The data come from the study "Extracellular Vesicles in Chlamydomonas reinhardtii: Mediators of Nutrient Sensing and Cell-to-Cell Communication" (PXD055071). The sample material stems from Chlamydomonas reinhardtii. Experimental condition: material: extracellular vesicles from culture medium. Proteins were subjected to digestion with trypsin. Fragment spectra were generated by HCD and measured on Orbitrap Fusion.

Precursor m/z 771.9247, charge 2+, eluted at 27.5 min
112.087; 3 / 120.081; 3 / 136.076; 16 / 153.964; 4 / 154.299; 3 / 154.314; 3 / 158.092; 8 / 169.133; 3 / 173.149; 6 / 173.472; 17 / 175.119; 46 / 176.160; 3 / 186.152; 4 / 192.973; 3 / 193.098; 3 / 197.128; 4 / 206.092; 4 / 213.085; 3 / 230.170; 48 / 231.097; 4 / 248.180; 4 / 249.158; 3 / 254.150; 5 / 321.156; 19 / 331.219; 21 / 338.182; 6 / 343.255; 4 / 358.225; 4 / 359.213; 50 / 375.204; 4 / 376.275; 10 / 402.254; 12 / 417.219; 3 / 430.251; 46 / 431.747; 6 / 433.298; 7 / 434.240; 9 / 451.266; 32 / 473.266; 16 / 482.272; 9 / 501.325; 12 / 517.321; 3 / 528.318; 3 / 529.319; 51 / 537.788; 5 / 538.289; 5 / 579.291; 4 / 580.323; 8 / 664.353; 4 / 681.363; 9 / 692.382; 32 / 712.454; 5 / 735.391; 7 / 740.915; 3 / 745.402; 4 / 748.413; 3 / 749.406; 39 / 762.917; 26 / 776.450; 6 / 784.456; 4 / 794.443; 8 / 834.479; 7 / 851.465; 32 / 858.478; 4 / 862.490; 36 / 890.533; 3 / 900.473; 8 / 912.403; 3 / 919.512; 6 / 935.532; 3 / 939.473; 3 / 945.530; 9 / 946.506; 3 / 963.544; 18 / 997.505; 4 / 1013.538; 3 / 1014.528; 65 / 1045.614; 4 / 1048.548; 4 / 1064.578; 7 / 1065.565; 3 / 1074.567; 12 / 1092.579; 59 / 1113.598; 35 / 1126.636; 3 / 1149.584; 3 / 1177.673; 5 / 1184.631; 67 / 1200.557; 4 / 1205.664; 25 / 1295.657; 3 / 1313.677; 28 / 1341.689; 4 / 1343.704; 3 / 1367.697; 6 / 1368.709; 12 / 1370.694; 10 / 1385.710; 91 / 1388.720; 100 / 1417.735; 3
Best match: (+229.16)-EAVYGLTELYR (very strong)
Modified residues: a TMT 6/10/11-plex tag on the N-terminus
Formula: C68[13C]4H112N15[15N]O21
Bond coverage: 10 of 10
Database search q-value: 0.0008
Measured neutral mass: 1541.835 Da
Order taken from the database: none
Assignments: y10 at 1184.631 | y8 at 1014.528 | b8 at 1092.579 | b3 at 529.319 | b1 at 359.213 | whole tag at 230.170 | y1 at 175.119 | b2 at 430.251 | b5 at 749.406 | b6 at 862.490 | y9 at 1113.598 | b4 at 692.382 | y7 at 851.465 | y3 at 451.266 | precursor-H2O 2+ at 762.917 | b9 at 1205.664 | a1 at 331.219 | y2-NH3 at 321.156 | b7 at 963.544 | immonium Y at 136.076 | b8-H2O at 1074.567 | a2 at 402.254 | a3 at 501.325 | y3-NH3 at 434.240 | b7-H2O at 945.530 | y5 at 681.363 | y6 at 794.443 | y1-NH3 at 158.092 | a8 at 1064.578 | y2 at 338.182 | a9 at 1177.673 | internal TE at 231.097 | y8-NH3 at 997.505 | immonium R-NH3 at 112.087 | internal TE-H2O at 213.085